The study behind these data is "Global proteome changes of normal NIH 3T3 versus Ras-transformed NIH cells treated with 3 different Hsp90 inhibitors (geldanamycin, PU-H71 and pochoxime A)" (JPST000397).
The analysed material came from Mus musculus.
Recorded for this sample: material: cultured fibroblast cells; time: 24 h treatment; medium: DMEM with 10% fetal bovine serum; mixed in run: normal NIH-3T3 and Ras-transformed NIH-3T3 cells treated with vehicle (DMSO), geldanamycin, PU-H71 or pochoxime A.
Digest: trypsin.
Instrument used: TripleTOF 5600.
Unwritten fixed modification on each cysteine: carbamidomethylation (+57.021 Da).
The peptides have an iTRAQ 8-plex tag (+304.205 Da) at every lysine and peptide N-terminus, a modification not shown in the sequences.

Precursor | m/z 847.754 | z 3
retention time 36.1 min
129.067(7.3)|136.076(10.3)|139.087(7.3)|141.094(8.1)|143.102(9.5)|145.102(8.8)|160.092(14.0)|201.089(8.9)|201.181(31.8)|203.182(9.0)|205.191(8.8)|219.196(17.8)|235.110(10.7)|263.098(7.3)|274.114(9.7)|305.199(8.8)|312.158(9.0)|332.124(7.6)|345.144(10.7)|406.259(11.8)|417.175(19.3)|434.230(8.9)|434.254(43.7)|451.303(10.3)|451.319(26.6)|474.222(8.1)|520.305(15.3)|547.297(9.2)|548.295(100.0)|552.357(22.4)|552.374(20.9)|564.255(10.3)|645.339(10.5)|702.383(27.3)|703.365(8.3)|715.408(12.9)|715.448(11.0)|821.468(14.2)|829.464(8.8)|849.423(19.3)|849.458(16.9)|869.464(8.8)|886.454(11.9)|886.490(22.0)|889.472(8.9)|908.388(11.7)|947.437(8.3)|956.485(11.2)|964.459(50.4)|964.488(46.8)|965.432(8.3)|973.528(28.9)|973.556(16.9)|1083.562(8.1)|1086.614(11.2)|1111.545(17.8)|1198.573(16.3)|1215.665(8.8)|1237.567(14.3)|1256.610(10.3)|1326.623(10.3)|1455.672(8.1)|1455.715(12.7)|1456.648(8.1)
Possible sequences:
  ENPGFDFSGAEISGNYTK - 0.99
PTMs: only the fixed ones
Formula: C99[13C]14H169N27[15N]2O37
Species: Mus musculus
Observed mass: 2540.240 Da
Peaks accounted for: y(1) = 451.319, y(2) = 552.374, y(4) = 829.464, y(5) = 886.490, y(6) = 973.528, y(7) = 1086.614, y(8) = 1215.665, b(1) = 434.254, b(2) = 548.295, b(3) = 645.339, b(4) = 702.383, b(6) = 964.459, b(7) = 1111.545, b(8) = 1198.573, b(10) = 1326.623, b(11) = 1455.672, y(5)-NH3 = 869.464, y(6)-NH3 = 956.485, b(6)-NH3 = 947.437, b(9)-H2O = 1237.567, a(1) = 406.259, a(2) = 520.305, internal-GA = 129.067, internal-AE = 201.089, internal-FS = 235.110, internal-SGAE = 345.144, internal-PGFD = 417.175, imm(Y) = 136.076